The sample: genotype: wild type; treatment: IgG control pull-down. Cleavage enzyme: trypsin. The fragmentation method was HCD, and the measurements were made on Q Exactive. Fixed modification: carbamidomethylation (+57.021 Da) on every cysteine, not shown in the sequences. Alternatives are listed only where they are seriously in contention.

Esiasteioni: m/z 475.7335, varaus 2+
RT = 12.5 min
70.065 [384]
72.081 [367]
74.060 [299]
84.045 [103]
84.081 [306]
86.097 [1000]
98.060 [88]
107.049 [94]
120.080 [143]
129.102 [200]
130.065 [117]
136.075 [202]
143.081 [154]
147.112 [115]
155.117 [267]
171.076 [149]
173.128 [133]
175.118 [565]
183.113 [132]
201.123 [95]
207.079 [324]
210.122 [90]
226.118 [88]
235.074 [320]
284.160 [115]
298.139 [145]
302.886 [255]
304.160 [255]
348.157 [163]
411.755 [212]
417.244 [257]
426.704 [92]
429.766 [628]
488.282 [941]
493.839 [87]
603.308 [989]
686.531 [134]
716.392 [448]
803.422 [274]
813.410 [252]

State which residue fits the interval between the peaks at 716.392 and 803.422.
The spacing of 87.030 matches serine (S), whose residue mass is 87.032.

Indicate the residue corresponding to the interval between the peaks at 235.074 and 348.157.
The difference is 113.083, which corresponds to leucine or isoleucine (L/I), residue mass 113.084.

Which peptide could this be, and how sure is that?
M[Oxidation]SLDAIER, almost certain, 99%

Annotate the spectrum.
  84.045 immonium E-H2O
  86.097 immonium L/I
  171.076 b_2-CH4SO
  173.128 internal-SL-CO
  175.118 y_1
  183.113 internal-SL-H2O
  201.123 internal-SL
  207.079 a_2
  235.074 b_2
  284.160 b_3-CH4SO
  304.160 y_2
  348.157 b_3
  417.244 y_3
  488.282 y_4
  603.308 y_5
  716.392 y_6
  803.422 y_7

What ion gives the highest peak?
The signal at m/z 86.097 corresponds to immonium L/I, namely the immonium ion of leucine or isoleucine.